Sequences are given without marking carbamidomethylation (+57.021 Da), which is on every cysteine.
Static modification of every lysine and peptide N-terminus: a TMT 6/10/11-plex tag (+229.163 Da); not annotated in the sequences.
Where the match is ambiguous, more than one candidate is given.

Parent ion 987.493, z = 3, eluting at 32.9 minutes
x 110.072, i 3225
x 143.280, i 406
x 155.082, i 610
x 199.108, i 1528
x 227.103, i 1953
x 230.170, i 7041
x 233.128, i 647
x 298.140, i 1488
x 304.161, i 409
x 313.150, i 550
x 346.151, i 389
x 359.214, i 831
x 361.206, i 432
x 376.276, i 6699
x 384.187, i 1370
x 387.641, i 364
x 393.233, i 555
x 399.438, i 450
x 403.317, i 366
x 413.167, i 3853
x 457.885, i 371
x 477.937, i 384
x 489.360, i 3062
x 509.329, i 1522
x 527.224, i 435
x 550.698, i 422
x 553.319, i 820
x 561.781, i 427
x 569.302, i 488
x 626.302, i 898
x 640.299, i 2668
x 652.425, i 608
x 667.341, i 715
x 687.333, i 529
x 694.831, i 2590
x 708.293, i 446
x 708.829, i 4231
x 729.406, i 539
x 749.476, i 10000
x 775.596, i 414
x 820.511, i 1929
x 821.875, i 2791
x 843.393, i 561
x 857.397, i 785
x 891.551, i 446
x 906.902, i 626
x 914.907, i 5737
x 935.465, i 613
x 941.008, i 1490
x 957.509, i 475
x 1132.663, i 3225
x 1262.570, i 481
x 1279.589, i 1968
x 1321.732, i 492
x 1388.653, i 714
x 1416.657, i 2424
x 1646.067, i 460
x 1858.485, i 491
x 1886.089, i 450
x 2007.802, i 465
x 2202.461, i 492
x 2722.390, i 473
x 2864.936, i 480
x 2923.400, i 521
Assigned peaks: 376.276 y1, 489.360 y2, 652.425 y3, 749.476 y4, 820.511 y5, 891.551 y6, 1132.663 y9, 393.233 b1, 935.465 b5, 1279.589 b8, 640.299 b8++, 1416.657 b9, 708.829 b9++, 821.875 b11++, 857.397 b12++, 914.907 b13++, 1262.570 b8-NH3, 1388.653 a9, 155.082 int. PG, 199.108 int. PE-CO, 227.103 int. PE, 298.140 int. PEA, 313.150 int. PGSA, 384.187 int. PGSAA, 413.167 int. PEAD, 708.293 int. PESQEH, 110.072 imm H, 230.170 cleaved tag
Best hit: YCRPESQEHPEADPGSAAPYLK
Match probability: 99%
Modified residues: only the fixed ones
Theoretical neutral mass: 2959.4540 Da
Share of listed intensity explained: 76%
Bonds covered: 13 of 21
Organism: Mus musculus

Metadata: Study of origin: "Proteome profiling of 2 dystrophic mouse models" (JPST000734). The sample was sourced from Mus musculus. Sample conditions: strain: C57BL/6 background; material: tibialis anterior muscle; health: mixed: healthy and Duchenne muscular dystrophy models; multiplexed genotypes: wild type, mdx, mdx52 (3 mice each); fraction: IEF fraction 68. Enzyme: trypsin. Measured on Q Exactive (HCD).